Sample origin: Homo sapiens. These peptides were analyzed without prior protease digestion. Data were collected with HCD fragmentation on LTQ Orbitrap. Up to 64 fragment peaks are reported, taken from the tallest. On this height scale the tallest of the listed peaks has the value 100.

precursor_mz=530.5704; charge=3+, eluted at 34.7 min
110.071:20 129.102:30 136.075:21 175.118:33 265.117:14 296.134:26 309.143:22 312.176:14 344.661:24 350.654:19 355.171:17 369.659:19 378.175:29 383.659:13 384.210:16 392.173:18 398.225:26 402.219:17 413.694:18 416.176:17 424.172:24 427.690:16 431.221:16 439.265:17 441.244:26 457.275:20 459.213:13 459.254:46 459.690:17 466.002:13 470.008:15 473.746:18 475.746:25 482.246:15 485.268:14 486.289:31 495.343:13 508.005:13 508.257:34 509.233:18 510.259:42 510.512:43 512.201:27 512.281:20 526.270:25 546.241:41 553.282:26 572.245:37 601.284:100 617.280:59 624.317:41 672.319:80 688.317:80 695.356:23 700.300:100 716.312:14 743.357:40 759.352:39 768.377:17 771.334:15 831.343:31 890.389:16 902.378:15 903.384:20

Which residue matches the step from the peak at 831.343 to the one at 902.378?
Difference 71.035, in line with alanine (A) (residue mass 71.037).

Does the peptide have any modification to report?
Yes, list oxidation on M12.

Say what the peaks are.
ion	m/z
y1 +R	175.118
y2 +H	312.176
y3 +M(ox)	459.213
y4 +S	546.241
y5 +A	617.280
y5 2+	309.143
y6 +A	688.317
y6 2+	344.661
y7 +A	759.352
y8 +M	890.389
y12 2+	716.312
b3 +ASH	296.134
b5 +FE	572.245
b6 +Q	700.300
b6 2+	350.654
b7 +M	831.343
b7 2+	416.176
b8 +A	902.378
y4-CH4SO	482.246
y5-CH4SO	553.282
y6-CH4SO	624.317
y7-CH4SO	695.356
precursor-CH4SO 3+	509.233
immonium H	110.071

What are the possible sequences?
ASHFEQMAAASM(ox)HR
Probability: 99%